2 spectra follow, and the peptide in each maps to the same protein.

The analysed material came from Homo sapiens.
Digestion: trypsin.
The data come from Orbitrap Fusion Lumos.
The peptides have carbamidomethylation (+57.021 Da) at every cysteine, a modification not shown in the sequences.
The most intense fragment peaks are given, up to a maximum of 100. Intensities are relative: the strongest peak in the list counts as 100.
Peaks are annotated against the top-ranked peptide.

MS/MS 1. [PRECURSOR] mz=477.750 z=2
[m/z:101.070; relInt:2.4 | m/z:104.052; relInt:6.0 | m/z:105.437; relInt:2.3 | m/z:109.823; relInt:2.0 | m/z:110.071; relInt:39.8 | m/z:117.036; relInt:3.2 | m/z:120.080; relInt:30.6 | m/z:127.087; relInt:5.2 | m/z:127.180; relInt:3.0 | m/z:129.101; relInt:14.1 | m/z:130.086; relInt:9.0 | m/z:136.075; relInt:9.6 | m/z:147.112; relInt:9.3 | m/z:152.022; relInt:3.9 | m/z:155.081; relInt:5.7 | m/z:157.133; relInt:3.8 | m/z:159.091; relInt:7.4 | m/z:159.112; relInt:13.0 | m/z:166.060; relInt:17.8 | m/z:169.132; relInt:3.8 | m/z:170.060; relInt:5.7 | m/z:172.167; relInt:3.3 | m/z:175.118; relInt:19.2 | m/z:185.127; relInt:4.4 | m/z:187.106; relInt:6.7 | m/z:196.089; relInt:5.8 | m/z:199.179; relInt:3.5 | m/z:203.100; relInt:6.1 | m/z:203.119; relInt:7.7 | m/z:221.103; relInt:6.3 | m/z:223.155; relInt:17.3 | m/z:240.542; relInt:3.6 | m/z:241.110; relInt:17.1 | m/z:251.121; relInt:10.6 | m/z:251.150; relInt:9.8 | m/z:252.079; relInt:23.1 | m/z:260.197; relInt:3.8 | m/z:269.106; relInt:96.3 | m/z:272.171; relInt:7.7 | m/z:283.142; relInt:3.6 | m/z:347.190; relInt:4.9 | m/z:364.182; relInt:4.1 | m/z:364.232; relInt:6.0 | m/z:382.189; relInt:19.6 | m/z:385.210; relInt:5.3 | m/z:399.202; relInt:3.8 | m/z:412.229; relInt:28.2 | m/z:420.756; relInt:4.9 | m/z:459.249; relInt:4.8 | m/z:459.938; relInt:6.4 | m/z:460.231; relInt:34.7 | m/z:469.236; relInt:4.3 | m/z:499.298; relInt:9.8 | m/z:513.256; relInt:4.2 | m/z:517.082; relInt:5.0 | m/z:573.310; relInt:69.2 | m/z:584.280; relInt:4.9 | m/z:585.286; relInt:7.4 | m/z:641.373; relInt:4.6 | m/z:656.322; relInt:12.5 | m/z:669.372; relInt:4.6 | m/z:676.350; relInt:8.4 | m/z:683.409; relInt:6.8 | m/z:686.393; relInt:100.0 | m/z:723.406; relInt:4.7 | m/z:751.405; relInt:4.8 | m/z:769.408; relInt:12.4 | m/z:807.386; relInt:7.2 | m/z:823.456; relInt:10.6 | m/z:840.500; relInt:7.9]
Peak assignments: y1+ = 175.118, y5+ = 573.310, y6+ = 686.393, y7+ = 823.456, y7++ = 412.229, b2+ = 269.106, b3+ = 382.189, y6-NH3+ = 669.372, b3-H2O+ = 364.182, a2+ = 241.110, p-NH3++ = 469.236, internal HI-CO = 223.155, internal HI = 251.150, internal HIL = 364.232, imm(M) = 104.052, imm(H) = 110.071
Match: MHILNNGR
Probability correct: 99%

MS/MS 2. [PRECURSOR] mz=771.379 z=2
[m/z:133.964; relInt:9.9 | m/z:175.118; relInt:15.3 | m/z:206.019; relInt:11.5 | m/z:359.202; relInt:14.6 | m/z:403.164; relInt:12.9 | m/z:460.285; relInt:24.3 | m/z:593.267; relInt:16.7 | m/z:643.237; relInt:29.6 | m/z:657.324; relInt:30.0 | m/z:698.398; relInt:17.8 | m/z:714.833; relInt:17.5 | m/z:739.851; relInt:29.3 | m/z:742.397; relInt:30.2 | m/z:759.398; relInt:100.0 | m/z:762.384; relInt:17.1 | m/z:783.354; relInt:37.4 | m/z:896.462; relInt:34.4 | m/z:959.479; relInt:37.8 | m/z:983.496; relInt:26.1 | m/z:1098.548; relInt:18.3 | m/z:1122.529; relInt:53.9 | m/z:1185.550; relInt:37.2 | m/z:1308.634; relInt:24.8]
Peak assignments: y1+ = 175.118, y4+ = 460.285, y7+ = 759.398, y8+ = 896.462, y9+ = 983.496, y11+ = 1185.550, y11++ = 593.267, y12++ = 657.324, y13++ = 714.833, b7+ = 783.354, p-H2O++ = 762.384
Match: LDKSDSHPSDALTR
Probability correct: 99%

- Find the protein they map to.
  Very long-chain specific acyl-CoA dehydrogenase, mitochondrial (ACADVL, P49748).

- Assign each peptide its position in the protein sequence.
  LDKSDSHPSDALTR (49-62), MHILNNGR (334-341).

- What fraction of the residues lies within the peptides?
  The sequence coverage is 22 of 655 residues, equal to 3%.